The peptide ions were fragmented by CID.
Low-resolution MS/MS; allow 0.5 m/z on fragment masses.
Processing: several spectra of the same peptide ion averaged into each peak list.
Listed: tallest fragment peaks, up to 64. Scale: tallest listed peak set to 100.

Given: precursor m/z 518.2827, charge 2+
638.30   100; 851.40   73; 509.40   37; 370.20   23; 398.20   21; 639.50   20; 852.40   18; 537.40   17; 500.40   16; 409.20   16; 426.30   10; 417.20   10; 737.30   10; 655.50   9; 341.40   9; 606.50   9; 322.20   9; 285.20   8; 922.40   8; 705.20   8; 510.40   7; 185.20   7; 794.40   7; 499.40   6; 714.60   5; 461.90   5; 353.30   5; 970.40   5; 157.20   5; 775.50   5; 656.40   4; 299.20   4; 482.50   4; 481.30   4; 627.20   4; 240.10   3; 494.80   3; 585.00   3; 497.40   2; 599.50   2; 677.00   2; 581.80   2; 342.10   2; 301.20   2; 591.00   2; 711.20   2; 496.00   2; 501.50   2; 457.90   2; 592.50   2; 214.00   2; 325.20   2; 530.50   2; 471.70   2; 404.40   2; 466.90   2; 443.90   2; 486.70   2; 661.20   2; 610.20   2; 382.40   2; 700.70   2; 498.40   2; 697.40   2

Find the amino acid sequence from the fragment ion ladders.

Precursor: m/z 518.2827; charge: 2+; neutral mass: 1034.551 Da.

y ions: C-terminus first, starting mass water plus a proton (19.018):
y2 322.20: +303.18 = perhaps F + R, or M(+15.99) + R (order unknown)
y3 409.20: +87.00 = S
y4 537.40: +128.20 = K/Q
y5 638.30: +100.90 = T
y6 737.30: +99.00 = V
y7 794.40: +57.10 = G
y8 851.40: +57.00 = G
y9 922.40: +71.00 = A
Remaining mass between the last y ion and MH+: 113.16 = L/I

The b ladder begins at 1.007 (a proton) and is read from the N-terminus:
b2 185.20: +184.19 = perhaps A + L/I, or P + S (order unknown)
b(n) 299.20: +114.00 = a mass that would fit N, or G + G
b(n) 398.20: +99.00 = V
b(n) 499.40: +101.20 = T
b(n) 627.20: +127.80 = K/Q
MH+ - H2O - last b ion: 390.35 = a gap (residues unknown)

Partial sequence: LAGGVT(K/Q)S(303.18 Da). Leu and Ile weigh the same, so both are written L.

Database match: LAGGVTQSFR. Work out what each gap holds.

- FR: calculated 303.170, observed 303.18
Whole peptide: calculated 1034.551 Da, measured 1034.551.

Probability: 0.99
Annotation: 638.30 is y5; 851.40 is y8; 509.40 is prec-H2O++; 370.20 is a5; 398.20 is b5; 852.40 is y8 isotope; 537.40 is y4; 409.20 is y3; 426.30 is y8++; 417.20 is y8-H2O++; 737.30 is y6; 322.20 is y2; 922.40 is y9; 185.20 is b2; 794.40 is y7; 499.40 is b6; 461.90 is y9++; 299.20 is b4; 481.30 is b6-H2O; 627.20 is b7